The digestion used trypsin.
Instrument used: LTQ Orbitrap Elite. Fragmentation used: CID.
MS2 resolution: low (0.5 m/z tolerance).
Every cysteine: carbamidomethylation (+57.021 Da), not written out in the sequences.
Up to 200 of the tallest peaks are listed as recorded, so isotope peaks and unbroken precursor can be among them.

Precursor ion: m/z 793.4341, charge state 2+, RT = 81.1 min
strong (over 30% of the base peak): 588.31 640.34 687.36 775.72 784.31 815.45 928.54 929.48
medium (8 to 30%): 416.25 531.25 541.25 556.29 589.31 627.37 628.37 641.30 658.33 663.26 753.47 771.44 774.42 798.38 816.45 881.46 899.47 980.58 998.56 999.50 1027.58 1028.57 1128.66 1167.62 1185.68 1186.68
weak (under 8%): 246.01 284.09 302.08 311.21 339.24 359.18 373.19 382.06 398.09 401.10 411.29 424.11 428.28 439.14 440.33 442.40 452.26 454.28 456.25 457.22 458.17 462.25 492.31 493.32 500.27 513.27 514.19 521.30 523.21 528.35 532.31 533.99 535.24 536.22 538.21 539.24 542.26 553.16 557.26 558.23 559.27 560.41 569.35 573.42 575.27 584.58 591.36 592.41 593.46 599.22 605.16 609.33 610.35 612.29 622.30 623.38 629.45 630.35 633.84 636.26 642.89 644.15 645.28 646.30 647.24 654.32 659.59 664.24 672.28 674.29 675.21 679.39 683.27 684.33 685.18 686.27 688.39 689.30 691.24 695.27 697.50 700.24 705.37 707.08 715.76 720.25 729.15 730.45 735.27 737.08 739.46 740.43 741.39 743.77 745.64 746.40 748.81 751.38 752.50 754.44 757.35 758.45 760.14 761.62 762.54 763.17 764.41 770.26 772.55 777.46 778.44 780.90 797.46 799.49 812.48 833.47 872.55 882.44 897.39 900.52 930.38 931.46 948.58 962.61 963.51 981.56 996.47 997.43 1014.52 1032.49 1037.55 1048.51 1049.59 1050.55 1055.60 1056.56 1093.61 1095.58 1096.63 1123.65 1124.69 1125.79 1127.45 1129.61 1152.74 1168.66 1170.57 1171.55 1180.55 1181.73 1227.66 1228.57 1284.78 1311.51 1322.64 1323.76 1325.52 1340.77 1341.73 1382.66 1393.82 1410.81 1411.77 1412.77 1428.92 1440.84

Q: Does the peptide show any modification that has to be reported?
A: None to report.

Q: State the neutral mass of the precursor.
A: It comes to 1584.854 Da, via (m/z − 1.00728) × 2.

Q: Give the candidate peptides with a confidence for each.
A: {"VSDVGTVIQVGDGIAR": "very high"}

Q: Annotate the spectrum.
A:
| m/z | ion |
|---|---|
| 284.09 | b3-18 |
| 302.08 | b3 |
| 359.18 | y3 |
| 373.19 | a4 |
| 401.10 | b4 |
| 416.25 | y4 |
| 513.27 | y5-18 |
| 531.25 | y5 |
| 532.31 | y5 M+1 |
| 541.25 | b6-18 |
| 542.26 | b6-18 M+1 |
| 559.27 | b6 |
| 560.41 | b6 M+1 |
| 588.31 | y6 |
| 589.31 | y6 M+1 |
| 630.35 | a7 |
| 640.34 | b7-18 |
| 641.30 | b7-18 M+1 |
| 658.33 | b7 |
| 687.36 | y7 |
| 688.39 | y7 M+1 |
| 753.47 | b8-18 |
| 754.44 | b8-18 M+1 |
| 771.44 | b8 |
| 772.55 | b8 M+1 |
| 784.31 | prec-18(2+) |
| 797.46 | y8-18 |
| 798.38 | y8-17 |
| 799.49 | y8-17 M+1 |
| 815.45 | y8 |
| 816.45 | y8 M+1 |
| 881.46 | b9-18 |
| 899.47 | b9 |
| 900.52 | b9 M+1 |
| 928.54 | y9 |
| 929.48 | y9 M+1 |
| 980.58 | b10-18 |
| 998.56 | b10 |
| 999.50 | b10 M+1 |
| 1027.58 | y10 |
| 1028.57 | y10 M+1 |
| 1037.55 | b11-18 |
| 1055.60 | b11 |
| 1056.56 | b11 M+1 |
| 1128.66 | y11 |
| 1129.61 | y11 M+1 |
| 1167.62 | y12-18 |
| 1170.57 | b12 |
| 1171.55 | b12 M+1 |
| 1185.68 | y12 |
| 1186.68 | y12 M+1 |
| 1227.66 | b13 |
| 1228.57 | b13 M+1 |
| 1340.77 | b14 |
| 1341.73 | b14 M+1 |
| 1393.82 | b15-18 |
| 1411.77 | b15 |
| 1412.77 | b15 M+1 |

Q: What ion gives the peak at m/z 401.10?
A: The peak at m/z 401.10 is b4: the first 4 residues (VSDV), charge 1+.

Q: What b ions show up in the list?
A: b3, b4, b6, b7, b8, b9, b10, b11, b12, b13, b14 and b15.